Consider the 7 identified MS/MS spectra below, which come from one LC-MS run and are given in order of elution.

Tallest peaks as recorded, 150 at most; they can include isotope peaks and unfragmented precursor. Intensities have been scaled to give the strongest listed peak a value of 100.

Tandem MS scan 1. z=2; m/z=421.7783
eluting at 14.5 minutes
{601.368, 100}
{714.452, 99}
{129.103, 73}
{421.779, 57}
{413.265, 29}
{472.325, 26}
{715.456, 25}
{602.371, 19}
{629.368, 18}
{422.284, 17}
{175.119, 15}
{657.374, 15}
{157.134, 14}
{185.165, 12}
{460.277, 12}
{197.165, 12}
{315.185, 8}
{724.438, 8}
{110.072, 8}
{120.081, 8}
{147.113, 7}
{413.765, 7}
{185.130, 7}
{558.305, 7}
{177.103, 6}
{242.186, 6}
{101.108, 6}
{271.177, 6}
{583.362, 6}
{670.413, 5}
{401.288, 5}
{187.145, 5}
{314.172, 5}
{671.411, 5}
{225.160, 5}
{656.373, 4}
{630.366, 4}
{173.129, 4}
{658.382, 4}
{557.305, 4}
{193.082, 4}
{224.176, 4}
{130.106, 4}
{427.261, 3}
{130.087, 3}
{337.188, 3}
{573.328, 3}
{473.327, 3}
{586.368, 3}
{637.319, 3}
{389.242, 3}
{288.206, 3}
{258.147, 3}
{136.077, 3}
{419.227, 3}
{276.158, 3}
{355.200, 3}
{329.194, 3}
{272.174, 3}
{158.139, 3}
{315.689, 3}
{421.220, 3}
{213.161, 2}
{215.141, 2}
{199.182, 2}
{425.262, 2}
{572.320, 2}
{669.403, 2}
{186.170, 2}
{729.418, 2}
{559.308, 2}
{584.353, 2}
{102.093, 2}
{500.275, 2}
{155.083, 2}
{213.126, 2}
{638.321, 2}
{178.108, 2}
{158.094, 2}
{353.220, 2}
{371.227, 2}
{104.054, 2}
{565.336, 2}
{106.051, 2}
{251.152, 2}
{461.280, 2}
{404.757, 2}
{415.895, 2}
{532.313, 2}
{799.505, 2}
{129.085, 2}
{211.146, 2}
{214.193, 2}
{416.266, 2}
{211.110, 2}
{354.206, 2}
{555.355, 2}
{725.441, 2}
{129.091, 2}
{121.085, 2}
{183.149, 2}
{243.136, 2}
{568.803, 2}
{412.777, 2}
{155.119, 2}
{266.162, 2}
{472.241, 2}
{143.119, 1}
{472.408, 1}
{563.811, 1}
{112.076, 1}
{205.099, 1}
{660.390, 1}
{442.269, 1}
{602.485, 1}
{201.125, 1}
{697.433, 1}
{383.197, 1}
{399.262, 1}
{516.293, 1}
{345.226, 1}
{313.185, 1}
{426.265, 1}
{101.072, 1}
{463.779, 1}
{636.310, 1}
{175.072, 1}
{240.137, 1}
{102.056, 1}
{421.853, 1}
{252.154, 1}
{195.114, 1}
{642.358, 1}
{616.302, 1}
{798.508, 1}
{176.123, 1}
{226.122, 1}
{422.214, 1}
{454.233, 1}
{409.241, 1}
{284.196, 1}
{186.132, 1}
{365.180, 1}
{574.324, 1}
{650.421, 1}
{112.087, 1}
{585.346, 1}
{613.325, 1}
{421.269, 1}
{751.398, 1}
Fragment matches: 101.11 (a1), 102.06 (immonium E), 112.09 (immonium R-NH3), 157.13 (AI-CO internal), 158.09 (y1-NH3), 158.14 (AI-CO internal 13C), 175.12 (y1), 176.12 (y1 13C), 185.13 (AI internal), 186.13 (AI internal 13C), 213.13 (b4-NH3^2), 214.19 (a2), 215.14 (IE-CO internal), 224.18 (b2-H2O), 225.16 (b2-NH3), 242.19 (b2), 243.14 (IE internal), 271.18 (y2-NH3), 288.21 (y2), 314.17 (IEA internal), 353.22 (b3-H2O), 354.21 (b3-NH3), 371.23 (b3), 401.29 (y3), 412.78 (parent-H2O^2), 413.27 (parent-NH3^2), 413.77 (parent-NH3^2 13C), 421.78 (parent^2), 422.28 (parent^2 13C), 442.27 (b4), 472.33 (y4), 473.33 (y4 13C), 555.36 (b5), 583.36 (y5-H2O), 601.37 (y5), 602.37 (y5 13C), 650.42 (b6-H2O), 697.43 (y6-NH3), 714.45 (y6), 715.46 (y6 13C)
Rank 1: KIEAIIR (0.85); KLEAIIR (0.15)
Precursor error: +4.2 ppm | Neutral mass: 841.542 Da

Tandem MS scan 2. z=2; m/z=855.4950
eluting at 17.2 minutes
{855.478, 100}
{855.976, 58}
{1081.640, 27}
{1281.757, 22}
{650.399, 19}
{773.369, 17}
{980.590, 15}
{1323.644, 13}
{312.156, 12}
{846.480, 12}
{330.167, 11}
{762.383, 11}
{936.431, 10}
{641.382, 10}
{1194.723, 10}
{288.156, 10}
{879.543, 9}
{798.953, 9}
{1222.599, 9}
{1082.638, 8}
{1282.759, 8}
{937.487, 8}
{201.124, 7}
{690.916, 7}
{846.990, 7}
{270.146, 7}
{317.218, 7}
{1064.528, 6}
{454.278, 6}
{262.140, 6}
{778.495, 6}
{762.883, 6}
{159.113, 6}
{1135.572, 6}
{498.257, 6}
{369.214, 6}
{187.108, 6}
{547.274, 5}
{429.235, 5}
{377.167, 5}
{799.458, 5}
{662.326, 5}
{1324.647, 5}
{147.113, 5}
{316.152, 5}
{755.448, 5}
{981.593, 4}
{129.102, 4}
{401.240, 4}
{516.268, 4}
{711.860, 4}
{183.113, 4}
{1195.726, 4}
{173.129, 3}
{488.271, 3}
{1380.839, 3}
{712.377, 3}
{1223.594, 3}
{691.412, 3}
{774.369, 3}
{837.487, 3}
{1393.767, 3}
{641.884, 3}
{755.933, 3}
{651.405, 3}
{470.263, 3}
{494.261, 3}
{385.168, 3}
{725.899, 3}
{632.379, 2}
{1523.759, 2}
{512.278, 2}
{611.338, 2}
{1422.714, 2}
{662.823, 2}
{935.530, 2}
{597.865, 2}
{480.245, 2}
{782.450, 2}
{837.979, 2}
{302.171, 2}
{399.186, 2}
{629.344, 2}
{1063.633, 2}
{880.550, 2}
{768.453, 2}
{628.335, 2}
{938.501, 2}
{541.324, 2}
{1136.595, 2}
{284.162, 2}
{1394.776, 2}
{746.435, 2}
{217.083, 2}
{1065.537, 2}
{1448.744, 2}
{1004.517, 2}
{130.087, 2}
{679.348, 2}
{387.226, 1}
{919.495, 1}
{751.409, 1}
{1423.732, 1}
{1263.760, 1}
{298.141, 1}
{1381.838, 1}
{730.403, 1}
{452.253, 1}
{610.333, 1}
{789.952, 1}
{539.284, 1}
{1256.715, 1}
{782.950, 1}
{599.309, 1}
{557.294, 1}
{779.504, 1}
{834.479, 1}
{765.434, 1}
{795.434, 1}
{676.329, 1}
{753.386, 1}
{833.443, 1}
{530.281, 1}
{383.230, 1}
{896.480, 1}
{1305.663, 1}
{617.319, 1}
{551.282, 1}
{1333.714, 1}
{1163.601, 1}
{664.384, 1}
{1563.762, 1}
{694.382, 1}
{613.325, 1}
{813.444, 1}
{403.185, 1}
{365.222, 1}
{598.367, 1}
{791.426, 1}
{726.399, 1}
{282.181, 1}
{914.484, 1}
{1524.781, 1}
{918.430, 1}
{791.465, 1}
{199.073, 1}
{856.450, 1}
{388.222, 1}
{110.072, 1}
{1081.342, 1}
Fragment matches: 110.07 (immonium H), 129.10 (y1-H2O), 130.09 (y1-NH3), 147.11 (y1), 173.13 (a2), 183.11 (b2-H2O), 199.07 (SE-H2O internal), 201.12 (b2), 217.08 (SE internal), 298.14 (SEV-H2O internal), 302.17 (a3), 312.16 (b3-H2O), 316.15 (SEV internal), 317.22 (y3), 330.17 (b3), 401.24 (a4), 403.19 (SEVS internal), 429.24 (b4), 454.28 (y4), 498.26 (b5-H2O), 516.27 (b5), 541.32 (y10^2), 597.87 (y11^2), 598.37 (y11^2 13C), 611.34 (b6-H2O), 632.38 (y12-H2O^2), 641.38 (y12^2), 641.88 (y12^2 13C), 650.40 (y6), 651.41 (y6 13C), 690.92 (y13^2), 691.41 (y13^2 13C), 725.90 (b14^2), 726.40 (b14^2 13C), 730.40 (b7), 746.44 (y14-H2O^2), 778.50 (y7), 779.50 (y7 13C), 789.95 (y15-H2O^2), 798.95 (y15^2), 799.46 (y15^2 13C), 813.44 (b8-H2O), 879.54 (y8), 880.55 (y8 13C), 914.48 (b9-H2O), 980.59 (y9), 981.59 (y9 13C), 1063.63 (y10-H2O), 1081.64 (y10), 1082.64 (y10 13C), 1194.72 (y11), 1195.73 (y11 13C), 1256.72 (b12), 1281.76 (y12), 1282.76 (y12 13C), 1393.77 (b13), 1394.78 (b13 13C)
Rank 1: ISEVSLTTTKPVHGLK (0.99)
Precursor error: +1.8 ppm | Neutral mass: 1708.975 Da
Probably mixed in: SVTVTSAKYPEGIDDK/2 at m/z 855.43, with 187.11 (b2), 262.14 (y2), 288.16 (b3), 377.17 (y3), 387.23 (b4), 488.27 (b5), 547.27 (y5), 773.37 (y7), 936.43 (y8), 1064.53 (y9), 1135.57 (y10), 1163.60 (b11), 1222.60 (y11), 1323.64 (y12), 1422.71 (y13), 1523.76 (y14), 1563.76 (b15)

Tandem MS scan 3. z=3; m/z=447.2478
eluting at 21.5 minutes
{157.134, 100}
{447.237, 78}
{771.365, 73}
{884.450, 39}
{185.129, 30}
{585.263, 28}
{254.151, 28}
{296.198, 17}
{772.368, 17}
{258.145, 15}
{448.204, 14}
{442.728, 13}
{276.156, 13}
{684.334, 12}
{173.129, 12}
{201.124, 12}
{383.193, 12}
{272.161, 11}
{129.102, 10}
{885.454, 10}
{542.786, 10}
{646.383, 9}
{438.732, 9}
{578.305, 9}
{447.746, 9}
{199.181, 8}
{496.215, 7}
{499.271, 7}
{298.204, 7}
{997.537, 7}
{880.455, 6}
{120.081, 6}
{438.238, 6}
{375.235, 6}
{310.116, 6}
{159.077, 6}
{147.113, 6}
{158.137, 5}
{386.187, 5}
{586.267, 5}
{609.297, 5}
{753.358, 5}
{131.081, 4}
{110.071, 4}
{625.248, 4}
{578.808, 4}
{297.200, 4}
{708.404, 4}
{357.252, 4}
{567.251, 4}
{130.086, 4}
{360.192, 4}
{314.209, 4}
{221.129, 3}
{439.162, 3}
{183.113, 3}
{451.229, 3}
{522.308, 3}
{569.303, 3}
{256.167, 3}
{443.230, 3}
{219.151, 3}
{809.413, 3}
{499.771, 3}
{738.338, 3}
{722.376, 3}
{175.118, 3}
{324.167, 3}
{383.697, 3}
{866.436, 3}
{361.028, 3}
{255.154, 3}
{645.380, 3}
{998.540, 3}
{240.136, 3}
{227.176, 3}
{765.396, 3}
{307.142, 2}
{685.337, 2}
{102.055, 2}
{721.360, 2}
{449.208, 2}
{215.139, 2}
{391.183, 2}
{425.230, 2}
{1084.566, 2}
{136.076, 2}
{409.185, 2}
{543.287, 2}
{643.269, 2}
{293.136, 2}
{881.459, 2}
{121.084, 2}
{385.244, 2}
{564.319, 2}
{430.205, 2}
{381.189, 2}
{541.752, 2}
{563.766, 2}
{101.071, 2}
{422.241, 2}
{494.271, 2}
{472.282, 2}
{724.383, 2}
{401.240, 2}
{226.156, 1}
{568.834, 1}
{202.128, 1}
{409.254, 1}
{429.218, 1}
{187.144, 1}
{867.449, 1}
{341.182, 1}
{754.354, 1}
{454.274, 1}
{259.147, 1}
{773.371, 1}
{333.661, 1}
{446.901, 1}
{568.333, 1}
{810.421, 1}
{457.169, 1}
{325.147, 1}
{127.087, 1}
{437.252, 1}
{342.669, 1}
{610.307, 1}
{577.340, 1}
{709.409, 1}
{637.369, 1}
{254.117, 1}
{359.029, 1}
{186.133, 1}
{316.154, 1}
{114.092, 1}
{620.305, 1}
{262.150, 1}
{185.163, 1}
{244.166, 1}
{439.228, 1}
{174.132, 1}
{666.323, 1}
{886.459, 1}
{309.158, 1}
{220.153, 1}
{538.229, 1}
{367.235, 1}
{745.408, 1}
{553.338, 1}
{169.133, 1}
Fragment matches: 102.06 (immonium E), 110.07 (immonium H), 129.10 (y1-H2O), 130.09 (y1-NH3), 131.08 (AS-CO internal), 147.11 (y1), 157.13 (a2), 158.14 (a2 13C), 159.08 (AS internal), 173.13 (SL-CO internal), 174.13 (SL-CO internal 13C), 183.11 (SL-H2O internal), 185.13 (b2), 186.13 (b2 13C), 199.18 (LI-CO internal), 201.12 (SL internal), 202.13 (SL internal 13C), 227.18 (LI internal), 254.15 (IAS-H2O internal), 255.15 (IAS-H2O internal 13C), 256.17 (b3), 258.15 (y2-H2O), 259.15 (y2-H2O 13C), 272.16 (IAS internal), 276.16 (y2), 293.14 (y5^2), 296.20 (SLI-H2O internal), 297.20 (SLI-H2O internal 13C), 310.12 (HGD internal), 314.21 (SLI internal), 324.17 (SVH internal), 333.66 (y6-H2O^2), 342.67 (y6^2), 381.19 (SVHG internal), 385.24 (IASL internal), 386.19 (y7^2), 391.18 (y3), 401.24 (SLIS internal), 409.19 (VHGD internal), 437.25 (ISVH internal), 439.16 (HGDE internal), 442.73 (y8^2), 443.23 (y8^2 13C), 499.27 (y9^2), 499.77 (y9^2 13C), 542.79 (y10^2), 543.29 (y10^2 13C), 567.25 (y5-H2O), 569.30 (y11-H2O^2), 578.31 (y11^2), 578.81 (y11^2 13C), 585.26 (y5), 586.27 (y5 13C), 666.32 (y6-H2O), 684.33 (y6), 685.34 (y6 13C), 753.36 (y7-H2O), 754.35 (y7-H2O 13C), 771.37 (y7), 772.37 (y7 13C), 773.37 (y7 13C2), 866.44 (y8-H2O), 884.45 (y8), 885.45 (y8 13C), 886.46 (y8 13C2), 997.54 (y9), 998.54 (y9 13C), 1084.57 (y10)
Rank 1: AIASLISVHGDEK (0.99)
Precursor error: +5.4 ppm | Neutral mass: 1338.722 Da

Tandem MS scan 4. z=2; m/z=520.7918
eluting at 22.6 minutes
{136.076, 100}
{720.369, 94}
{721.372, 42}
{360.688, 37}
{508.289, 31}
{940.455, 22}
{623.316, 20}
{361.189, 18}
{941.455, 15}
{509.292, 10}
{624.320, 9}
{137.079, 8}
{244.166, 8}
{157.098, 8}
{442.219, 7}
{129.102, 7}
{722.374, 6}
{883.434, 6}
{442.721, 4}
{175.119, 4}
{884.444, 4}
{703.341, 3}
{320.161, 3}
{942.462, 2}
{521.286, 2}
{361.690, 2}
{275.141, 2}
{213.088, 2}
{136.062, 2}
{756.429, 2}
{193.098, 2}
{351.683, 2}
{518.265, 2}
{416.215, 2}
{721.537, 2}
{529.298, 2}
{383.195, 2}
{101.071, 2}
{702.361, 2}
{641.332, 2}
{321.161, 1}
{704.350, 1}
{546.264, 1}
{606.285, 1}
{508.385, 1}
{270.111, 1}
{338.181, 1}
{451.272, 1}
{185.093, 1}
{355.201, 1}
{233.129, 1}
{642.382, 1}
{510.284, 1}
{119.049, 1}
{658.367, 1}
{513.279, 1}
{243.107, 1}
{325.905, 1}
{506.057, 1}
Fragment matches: 101.07 (immonium Q), 129.10 (a2), 157.10 (b2), 244.17 (y2), 416.22 (y4), 529.30 (y5), 642.38 (y6), 756.43 (y7)
Rank 1: GVQNLLGDPK (0.90)
Precursor error: +2.7 ppm | Neutral mass: 1039.569 Da
Probably mixed in: VGYPDGLYR/2 at m/z 520.27, with 175.12 (y1), 320.16 (b3), 338.18 (y2), 508.29 (y4), 623.32 (y5), 720.37 (y6), 883.43 (y7), 940.46 (y8)

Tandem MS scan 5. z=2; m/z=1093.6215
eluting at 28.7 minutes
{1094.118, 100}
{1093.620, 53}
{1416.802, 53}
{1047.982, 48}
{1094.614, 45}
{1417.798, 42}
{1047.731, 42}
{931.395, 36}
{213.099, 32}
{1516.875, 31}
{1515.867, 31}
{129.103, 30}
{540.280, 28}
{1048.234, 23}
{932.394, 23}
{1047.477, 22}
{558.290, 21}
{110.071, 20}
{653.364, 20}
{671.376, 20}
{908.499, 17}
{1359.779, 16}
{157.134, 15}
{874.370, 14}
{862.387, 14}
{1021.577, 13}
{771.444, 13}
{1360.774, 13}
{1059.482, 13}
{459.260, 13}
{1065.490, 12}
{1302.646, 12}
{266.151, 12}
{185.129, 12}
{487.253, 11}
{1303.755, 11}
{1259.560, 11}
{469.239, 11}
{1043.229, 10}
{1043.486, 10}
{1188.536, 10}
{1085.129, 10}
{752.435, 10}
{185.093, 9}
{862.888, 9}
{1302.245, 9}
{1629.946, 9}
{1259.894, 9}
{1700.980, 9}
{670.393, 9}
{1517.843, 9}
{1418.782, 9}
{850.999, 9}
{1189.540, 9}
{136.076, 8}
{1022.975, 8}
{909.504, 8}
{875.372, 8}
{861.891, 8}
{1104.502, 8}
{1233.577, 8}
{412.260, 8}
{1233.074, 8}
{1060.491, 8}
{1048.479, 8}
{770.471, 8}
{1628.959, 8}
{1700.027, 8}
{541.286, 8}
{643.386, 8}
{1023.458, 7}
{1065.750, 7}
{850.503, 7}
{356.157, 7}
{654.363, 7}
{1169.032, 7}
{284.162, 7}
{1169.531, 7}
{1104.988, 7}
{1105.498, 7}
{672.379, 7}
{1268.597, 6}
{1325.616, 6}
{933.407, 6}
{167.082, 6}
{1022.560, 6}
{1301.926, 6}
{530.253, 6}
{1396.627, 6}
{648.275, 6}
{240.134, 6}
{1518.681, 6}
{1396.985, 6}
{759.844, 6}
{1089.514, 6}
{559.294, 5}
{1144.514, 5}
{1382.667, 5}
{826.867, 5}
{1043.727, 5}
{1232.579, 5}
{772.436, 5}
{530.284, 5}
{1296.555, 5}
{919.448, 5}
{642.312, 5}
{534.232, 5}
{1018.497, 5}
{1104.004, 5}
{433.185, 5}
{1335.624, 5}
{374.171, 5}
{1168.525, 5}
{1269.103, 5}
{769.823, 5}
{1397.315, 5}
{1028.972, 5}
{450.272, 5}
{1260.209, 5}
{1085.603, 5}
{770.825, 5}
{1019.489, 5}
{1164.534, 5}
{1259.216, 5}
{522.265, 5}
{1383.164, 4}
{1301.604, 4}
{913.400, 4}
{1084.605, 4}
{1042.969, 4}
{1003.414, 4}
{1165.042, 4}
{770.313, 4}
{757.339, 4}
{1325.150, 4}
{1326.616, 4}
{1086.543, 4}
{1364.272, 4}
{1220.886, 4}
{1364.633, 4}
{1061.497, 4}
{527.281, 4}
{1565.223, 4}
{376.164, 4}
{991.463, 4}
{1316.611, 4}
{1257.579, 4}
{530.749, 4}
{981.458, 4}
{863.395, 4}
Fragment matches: 110.07 (immonium H), 129.10 (y1-H2O), 356.16 (b5-H2O), 374.17 (b5), 459.26 (a6), 469.24 (b6-H2O), 487.25 (b6), 540.28 (b7-H2O), 541.29 (b7-H2O 13C), 558.29 (b7), 559.29 (b7 13C), 653.36 (b8-H2O), 654.36 (b8-H2O 13C), 670.39 (y8), 671.38 (b8), 672.38 (b8 13C), 752.44 (b9-H2O), 771.44 (y9), 850.50 (y19^2), 851.00 (y19^2 13C), 908.50 (y10), 909.50 (y10 13C), 1021.58 (y11), 1084.61 (parent-H2O^2), 1093.62 (parent^2), 1094.12 (parent^2 13C), 1094.61 (parent^2 13C2), 1359.78 (y15), 1360.77 (y15 13C), 1416.80 (y16), 1417.80 (y16 13C), 1515.87 (y17), 1516.88 (y17 13C), 1628.96 (y18)
Rank 1: TGTGGIAIVGGPAIIHTGGGPALAK (0.90)
Precursor error: +3.0 ppm | Neutral mass: 2185.228 Da

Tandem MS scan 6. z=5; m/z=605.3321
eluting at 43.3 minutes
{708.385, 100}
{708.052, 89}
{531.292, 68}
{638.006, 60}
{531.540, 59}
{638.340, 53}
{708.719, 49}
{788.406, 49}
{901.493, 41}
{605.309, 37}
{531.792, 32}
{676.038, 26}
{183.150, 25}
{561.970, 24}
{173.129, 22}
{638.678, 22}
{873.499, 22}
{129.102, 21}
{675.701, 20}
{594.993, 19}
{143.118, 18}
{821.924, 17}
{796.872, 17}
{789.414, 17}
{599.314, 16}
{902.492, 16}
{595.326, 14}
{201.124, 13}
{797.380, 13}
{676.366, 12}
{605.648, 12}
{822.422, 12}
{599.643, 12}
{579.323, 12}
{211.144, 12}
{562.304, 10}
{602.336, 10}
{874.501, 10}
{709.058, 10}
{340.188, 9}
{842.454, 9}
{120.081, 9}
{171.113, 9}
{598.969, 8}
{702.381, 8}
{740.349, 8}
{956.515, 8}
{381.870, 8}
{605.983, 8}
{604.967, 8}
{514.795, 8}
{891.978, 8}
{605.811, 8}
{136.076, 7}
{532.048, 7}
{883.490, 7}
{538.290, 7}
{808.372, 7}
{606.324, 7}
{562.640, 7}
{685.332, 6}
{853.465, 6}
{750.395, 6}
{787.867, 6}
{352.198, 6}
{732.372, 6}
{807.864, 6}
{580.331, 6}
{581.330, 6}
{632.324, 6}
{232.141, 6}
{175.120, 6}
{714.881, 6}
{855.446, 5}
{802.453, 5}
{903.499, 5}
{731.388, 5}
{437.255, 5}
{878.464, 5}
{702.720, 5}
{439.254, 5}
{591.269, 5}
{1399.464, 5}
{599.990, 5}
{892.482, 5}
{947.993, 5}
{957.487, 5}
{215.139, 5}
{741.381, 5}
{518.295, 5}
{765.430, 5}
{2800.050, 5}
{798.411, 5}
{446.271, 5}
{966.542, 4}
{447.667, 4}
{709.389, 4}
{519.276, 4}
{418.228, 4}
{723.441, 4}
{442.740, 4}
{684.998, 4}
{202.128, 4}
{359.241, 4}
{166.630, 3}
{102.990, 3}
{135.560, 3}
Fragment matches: 120.08 (immonium F), 143.12 (GI-CO internal), 171.11 (GI internal), 175.12 (y1), 183.15 (IP-CO internal), 211.14 (IP internal), 340.19 (PIE internal), 381.87 (y9^3), 439.25 (PIEV internal), 442.74 (b8-NH3^2), 514.80 (y8^2), 538.29 (y14^3), 561.97 (y15^3), 562.30 (y15^3 13C), 562.64 (y15^3 13C2), 594.99 (y16^3), 595.33 (y16^3 13C), 632.32 (b5), 638.01 (y17^3), 638.34 (y17^3 13C), 638.68 (y17^3 13C2), 675.70 (y18^3), 676.04 (y18^3 13C), 676.37 (y18^3 13C2), 708.05 (y19^3), 708.39 (y19^3 13C), 708.72 (y19^3 13C2), 709.06 (y19^3 13C3), 714.88 (y12^2), 731.39 (b6), 741.38 (y6-H2O), 750.40 (y13^2), 788.41 (b7), 789.41 (b7 13C), 798.41 (y14-NH3^2), 842.45 (y15^2), 855.45 (y7-NH3), 873.50 (a8), 874.50 (a8 13C), 883.49 (b8-H2O), 891.98 (y16^2), 892.48 (y16^2 13C), 901.49 (b8), 902.49 (b8 13C), 903.50 (b8 13C2), 947.99 (y17-NH3^2), 956.52 (y17^2)
Rank 1: VFRDNVGIPIEVAIAAVDDRLREQGNR (0.99)
Precursor error: +4.4 ppm | Neutral mass: 3021.624 Da

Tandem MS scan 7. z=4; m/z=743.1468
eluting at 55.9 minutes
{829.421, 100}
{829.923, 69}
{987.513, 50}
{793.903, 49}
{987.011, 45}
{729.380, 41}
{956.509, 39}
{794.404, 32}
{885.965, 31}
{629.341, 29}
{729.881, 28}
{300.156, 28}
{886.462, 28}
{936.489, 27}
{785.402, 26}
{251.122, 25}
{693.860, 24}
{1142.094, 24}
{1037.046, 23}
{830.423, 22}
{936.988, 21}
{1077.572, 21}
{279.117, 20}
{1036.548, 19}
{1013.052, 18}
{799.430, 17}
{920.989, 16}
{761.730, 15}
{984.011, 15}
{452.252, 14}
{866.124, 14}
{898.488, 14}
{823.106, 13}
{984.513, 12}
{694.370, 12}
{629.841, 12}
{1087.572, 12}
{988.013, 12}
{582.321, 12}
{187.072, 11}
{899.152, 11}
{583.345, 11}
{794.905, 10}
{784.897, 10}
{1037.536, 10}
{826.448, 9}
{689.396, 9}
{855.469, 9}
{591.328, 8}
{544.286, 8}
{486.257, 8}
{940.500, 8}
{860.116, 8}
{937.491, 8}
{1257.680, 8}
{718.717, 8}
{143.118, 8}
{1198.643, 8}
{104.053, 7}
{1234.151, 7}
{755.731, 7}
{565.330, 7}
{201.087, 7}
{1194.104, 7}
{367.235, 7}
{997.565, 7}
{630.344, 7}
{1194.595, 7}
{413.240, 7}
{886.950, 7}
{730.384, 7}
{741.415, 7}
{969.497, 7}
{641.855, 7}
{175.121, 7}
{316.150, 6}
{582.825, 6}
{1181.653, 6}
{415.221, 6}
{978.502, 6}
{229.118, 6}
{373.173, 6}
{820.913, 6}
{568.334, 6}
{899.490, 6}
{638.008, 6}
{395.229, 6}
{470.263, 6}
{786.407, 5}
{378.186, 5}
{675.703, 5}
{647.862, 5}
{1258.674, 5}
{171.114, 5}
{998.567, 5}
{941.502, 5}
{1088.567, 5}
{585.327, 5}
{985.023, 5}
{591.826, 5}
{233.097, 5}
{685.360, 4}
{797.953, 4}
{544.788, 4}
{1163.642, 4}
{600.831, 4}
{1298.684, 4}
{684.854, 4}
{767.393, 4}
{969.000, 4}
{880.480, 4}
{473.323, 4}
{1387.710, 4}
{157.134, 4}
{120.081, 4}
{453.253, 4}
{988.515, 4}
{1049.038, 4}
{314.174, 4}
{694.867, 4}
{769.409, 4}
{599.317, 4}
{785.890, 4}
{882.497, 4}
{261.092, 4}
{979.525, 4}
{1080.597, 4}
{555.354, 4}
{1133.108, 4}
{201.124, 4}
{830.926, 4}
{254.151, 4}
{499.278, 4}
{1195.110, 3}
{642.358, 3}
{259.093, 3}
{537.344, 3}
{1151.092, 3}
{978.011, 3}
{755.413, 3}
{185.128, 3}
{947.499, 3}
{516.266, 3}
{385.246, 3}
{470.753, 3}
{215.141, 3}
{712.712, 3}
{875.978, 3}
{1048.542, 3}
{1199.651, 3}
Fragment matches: 120.08 (immonium F), 143.12 (GL-CO internal), 157.13 (LA-CO internal), 171.11 (GL internal), 175.12 (y1), 185.13 (LA internal), 187.07 (b2), 201.09 (AE internal), 201.12 (IS internal), 215.14 (TL internal), 229.12 (DI internal), 300.16 (b3), 314.17 (y8^3), 316.15 (ISD internal), 373.17 (GISD internal), 385.25 (a4), 395.23 (b4-H2O), 413.24 (b4), 415.22 (SDIV internal), 452.25 (b5-H2O), 453.25 (b5-H2O 13C), 470.26 (b5), 470.75 (y8^2), 473.32 (y4), 544.29 (y9^2), 544.79 (y9^2 13C), 555.35 (a6), 565.33 (b6-H2O), 583.35 (b6), 585.33 (y5-NH3), 600.83 (y10^2), 629.34 (y11^2), 629.84 (y11^2 13C), 630.34 (y11^2 13C2), 684.85 (y12-H2O^2), 685.36 (y12-NH3^2), 689.40 (y6), 693.86 (y12^2), 729.38 (y13^2), 729.88 (y13^2 13C), 730.38 (y13^2 13C2), 767.39 (y21^3), 784.90 (y14-H2O^2), 785.40 (b8), 786.41 (b8 13C), 793.90 (y14^2), 794.40 (y14^2 13C), 794.91 (y14^2 13C2), 820.91 (y15-NH3^2), 826.45 (y7), 829.42 (y15^2), 829.92 (y15^2 13C), 830.42 (y15^2 13C2), 830.93 (y15^2 13C3), 880.48 (b9-H2O), 885.97 (y16^2), 886.46 (y16^2 13C), 898.49 (b9), 899.49 (b9 13C), 936.49 (y17^2), 936.99 (y17^2 13C), 937.49 (y17^2 13C2), 940.50 (y8), 941.50 (y8 13C), 947.50 (y27^3), 978.01 (y18-H2O^2), 978.50 (y18-NH3^2), 987.01 (y18^2), 987.51 (y18^2 13C), 988.01 (y18^2 13C2), 988.52 (y18^2 13C3), 997.57 (b10), 998.57 (b10 13C), 1036.55 (y19^2), 1037.05 (y19^2 13C), 1080.60 (b11-H2O), 1087.57 (y9), 1088.57 (y9 13C), 1142.09 (y21-NH3^2), 1181.65 (b12-H2O), 1194.10 (y22^2), 1257.68 (y11), 1258.67 (y11 13C)
Rank 1: EGLLGISDIVTTLAEAEGLFNHSEAVKR (0.99)
Precursor error: +2.5 ppm | Neutral mass: 2968.558 Da

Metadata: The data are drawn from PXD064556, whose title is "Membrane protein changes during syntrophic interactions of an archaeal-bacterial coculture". The study covers Nitratidesulfovibrio vulgaris str. Hildenborough and Methanococcus maripaludis S2. Recorded for this sample: treatment: monoculture; material: whole cells; medium: CCMA medium, anaerobic, 37 °C; time: stationary phase. Peptides were generated by digestion with trypsin. These are HCD spectra acquired on Orbitrap Exploris 480.